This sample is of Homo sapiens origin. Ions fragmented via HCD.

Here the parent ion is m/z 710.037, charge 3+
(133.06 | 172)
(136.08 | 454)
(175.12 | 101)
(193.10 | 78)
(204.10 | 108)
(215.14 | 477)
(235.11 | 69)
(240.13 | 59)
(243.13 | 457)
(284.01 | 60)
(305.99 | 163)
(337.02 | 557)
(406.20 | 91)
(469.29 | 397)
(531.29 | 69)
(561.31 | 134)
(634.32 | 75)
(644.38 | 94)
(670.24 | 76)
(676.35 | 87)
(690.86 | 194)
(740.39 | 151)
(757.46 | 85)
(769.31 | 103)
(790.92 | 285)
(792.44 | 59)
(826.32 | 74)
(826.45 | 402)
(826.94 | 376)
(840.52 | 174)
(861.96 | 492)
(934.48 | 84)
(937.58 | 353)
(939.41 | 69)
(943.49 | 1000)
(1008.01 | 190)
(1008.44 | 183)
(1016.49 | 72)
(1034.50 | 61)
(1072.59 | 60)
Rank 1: LEYAATVLESVYIDETRR
Confidence: firm
Modifications: none | Chemical formula: C94H150N24O32 | Calculated mass: 2127.0848 Da | Matched intensity: 58% | Cleavages seen: 11 of 17 | Species: Homo sapiens | Precursor neutral mass: 2127.089 Da
Identified fragments:
(133.06 | 172) (n/a)
(136.08 | 454) (imm Y)
(175.12 | 101) (y1)
(193.10 | 78) (n/a)
(204.10 | 108) (n/a)
(215.14 | 477) (a2)
(235.11 | 69) (internal YA)
(240.13 | 59) (n/a)
(243.13 | 457) (b2)
(284.01 | 60) (n/a)
(305.99 | 163) (n/a)
(337.02 | 557) (n/a)
(406.20 | 91) (b3)
(469.29 | 397) (n/a)
(531.29 | 69) (n/a)
(561.31 | 134) (y4)
(634.32 | 75) (y10++)
(644.38 | 94) (n/a)
(670.24 | 76) (n/a)
(676.35 | 87) (y5)
(690.86 | 194) (y11++)
(740.39 | 151) (y12++)
(757.46 | 85) (n/a)
(769.31 | 103) (n/a)
(790.92 | 285) (y13++)
(792.44 | 59) (n/a)
(826.32 | 74) (n/a)
(826.45 | 402) (y14++)
(826.94 | 376) (n/a)
(840.52 | 174) (n/a)
(861.96 | 492) (y15++)
(934.48 | 84) (y7-H2O)
(937.58 | 353) (n/a)
(939.41 | 69) (n/a)
(943.49 | 1000) (y16++)
(1008.01 | 190) (y17++)
(1008.44 | 183) (n/a)
(1016.49 | 72) (n/a)
(1034.50 | 61) (n/a)
(1072.59 | 60) (n/a)